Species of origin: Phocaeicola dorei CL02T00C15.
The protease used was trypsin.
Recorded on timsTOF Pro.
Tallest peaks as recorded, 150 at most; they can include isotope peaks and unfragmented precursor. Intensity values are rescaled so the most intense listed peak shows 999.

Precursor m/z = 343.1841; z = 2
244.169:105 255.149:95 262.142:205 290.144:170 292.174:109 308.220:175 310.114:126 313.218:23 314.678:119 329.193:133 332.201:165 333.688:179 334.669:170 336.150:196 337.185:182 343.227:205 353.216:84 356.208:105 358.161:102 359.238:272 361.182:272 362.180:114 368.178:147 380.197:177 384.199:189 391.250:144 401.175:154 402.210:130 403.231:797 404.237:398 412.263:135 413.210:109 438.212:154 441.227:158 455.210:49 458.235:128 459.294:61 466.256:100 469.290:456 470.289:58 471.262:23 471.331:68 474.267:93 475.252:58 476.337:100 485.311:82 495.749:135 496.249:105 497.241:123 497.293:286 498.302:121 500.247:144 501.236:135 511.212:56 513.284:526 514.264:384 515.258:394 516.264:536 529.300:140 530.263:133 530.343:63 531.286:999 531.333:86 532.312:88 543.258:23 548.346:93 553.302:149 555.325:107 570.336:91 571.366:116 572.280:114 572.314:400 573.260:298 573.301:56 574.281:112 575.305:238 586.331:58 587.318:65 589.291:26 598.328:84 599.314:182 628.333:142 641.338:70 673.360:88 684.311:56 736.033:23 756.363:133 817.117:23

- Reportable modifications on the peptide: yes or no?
  No modifications to list.

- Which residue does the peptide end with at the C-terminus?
  Arginine [R].

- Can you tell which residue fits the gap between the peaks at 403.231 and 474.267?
  The spacing comes out at 71.036. That corresponds to alanine (A), residue mass 71.037.

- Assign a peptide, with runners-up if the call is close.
    GPGAVER (probable)

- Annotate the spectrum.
  y6++ at 314.68 | p-NH3++ at 334.67 | y3 at 403.23 | y3 M+1 at 404.24 | y4 at 474.27 | y5-H2O at 513.28 | y5-NH3 at 514.26 | y5 at 531.29 | y6 at 628.33